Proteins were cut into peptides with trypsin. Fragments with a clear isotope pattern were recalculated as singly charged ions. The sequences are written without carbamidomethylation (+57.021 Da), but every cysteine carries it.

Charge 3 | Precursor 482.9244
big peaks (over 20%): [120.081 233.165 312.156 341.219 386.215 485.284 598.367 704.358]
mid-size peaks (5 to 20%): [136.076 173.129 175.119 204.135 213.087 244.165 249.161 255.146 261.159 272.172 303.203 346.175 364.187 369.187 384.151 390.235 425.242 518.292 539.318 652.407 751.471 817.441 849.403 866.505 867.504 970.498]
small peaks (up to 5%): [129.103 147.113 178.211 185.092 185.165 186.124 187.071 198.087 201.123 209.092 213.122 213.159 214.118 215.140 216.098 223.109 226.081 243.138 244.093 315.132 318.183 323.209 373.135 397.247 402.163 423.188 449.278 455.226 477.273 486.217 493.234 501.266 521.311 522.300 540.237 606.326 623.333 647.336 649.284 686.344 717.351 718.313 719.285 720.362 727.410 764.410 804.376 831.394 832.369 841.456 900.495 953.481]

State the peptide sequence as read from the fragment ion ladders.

From precursor m/z 482.9244 and charge 3+, the neutral mass comes to 1445.751 Da.

y ladder from the C-terminus, baseline water + proton = 19.018:
y1 175.119: +156.101 = R
y2 272.172: +97.053 = P
y3 386.215: +114.043 = N
y4 485.284: +99.069 = V
y5 598.367: +113.083 = L/I
y6 727.410: +129.043 = E
y7 841.456: +114.046 = N
y8 970.498: +129.042 = E
MH+ - last y ion: 476.26 = an unassigned stretch

From a start of one proton (1.007), the b ions read from the N-terminal end:
b2 201.123: +200.116 = a gap (could be L/I + S, or T + V, in either order)
b3 364.187: +163.064 = Y
b4 477.273: +113.086 = L/I
b6 720.362: +243.089 = a gap (could be D + Q, or E + N, or G + W, in either order)
b7 849.403: +129.041 = E

That gives (200.116 Da)YLENELVNPR; these steps do not settle the rest. Any L could be I.

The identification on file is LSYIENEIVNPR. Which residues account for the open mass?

LS weighs 200.116, for the gap of 200.116.
The peptide's calculated mass is 1445.751 Da.

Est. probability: 0.99
Labelled peaks: 136.08 [imm. Y], 173.13 [a2], 175.12 [y1], 201.12 [b2], 255.15 [y2-NH3], 272.17 [y2], 346.18 [b3-H2O], 364.19 [b3], 369.19 [y3-NH3], 373.14 [int ENE], 386.22 [y3], 449.28 [a4], 477.27 [b4], 485.28 [y4], 486.22 [int IENE], 493.23 [int SYIE], 598.37 [y5], 720.36 [b6], 727.41 [y6], 831.39 [b7-H2O], 832.37 [b7-NH3], 841.46 [y7], 849.40 [b7], 970.50 [y8]